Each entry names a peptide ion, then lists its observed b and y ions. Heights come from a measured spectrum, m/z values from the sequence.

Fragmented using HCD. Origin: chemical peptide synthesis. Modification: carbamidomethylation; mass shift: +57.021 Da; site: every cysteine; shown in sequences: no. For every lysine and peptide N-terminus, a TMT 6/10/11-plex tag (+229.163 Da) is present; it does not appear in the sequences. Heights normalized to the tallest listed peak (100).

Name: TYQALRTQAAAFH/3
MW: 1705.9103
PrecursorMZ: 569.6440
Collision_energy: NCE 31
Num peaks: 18
156.077 85 y1
303.145 14 y2
331.218 2 b1
374.182 2 y3
445.219 1 y4
481.785 2 b6++
494.281 2 b2
516.257 1 y5
596.338 5 b8++
622.340 2 b3
631.856 12 b9++
667.375 37 b10++
693.377 4 b4
702.893 100 b11++
745.363 1 y7
776.428 70 b12++
806.461 2 b5
1404.780 2 b11

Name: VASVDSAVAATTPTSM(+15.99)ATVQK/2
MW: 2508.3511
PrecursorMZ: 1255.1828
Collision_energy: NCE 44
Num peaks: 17
329.239 77 b1
376.276 44 y1
400.276 57 b2
487.308 73 b3
504.334 41 y2
586.376 21 b4
603.403 29 y3
701.403 100 b5
704.450 13 y4
775.488 10 y5
788.435 63 b6
859.472 63 b7
861.469 2 y15++
958.541 39 b8
1029.578 25 b9
1100.615 10 b10
1201.663 3 b11

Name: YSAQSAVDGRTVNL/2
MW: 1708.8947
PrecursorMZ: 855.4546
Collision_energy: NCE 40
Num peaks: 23
246.145 8 y2
393.234 42 b1
480.266 36 b2
551.303 25 b3
602.362 3 y5
632.828 7 b10++
659.383 100 y6
679.361 28 b4
683.352 2 b11++
732.886 2 b12++
766.393 28 b5
774.410 5 y7
789.907 5 b13++
837.430 32 b6
873.479 3 y8
936.499 14 b7
944.516 4 y9
1031.548 7 y10
1051.526 20 b8
1108.547 4 b9
1159.607 3 y11
1230.644 6 y12
1317.676 11 y13

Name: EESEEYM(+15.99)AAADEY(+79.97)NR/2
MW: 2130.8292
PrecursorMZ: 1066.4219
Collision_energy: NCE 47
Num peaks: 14
175.119 76 y1
289.162 16 y2
359.213 85 b1
488.255 68 b2
532.192 27 y3
575.287 51 b3
661.234 60 y4
704.330 67 b4
776.261 10 y5
833.373 100 b5
847.298 10 y6
918.335 9 y7
989.372 12 y8
996.436 38 b6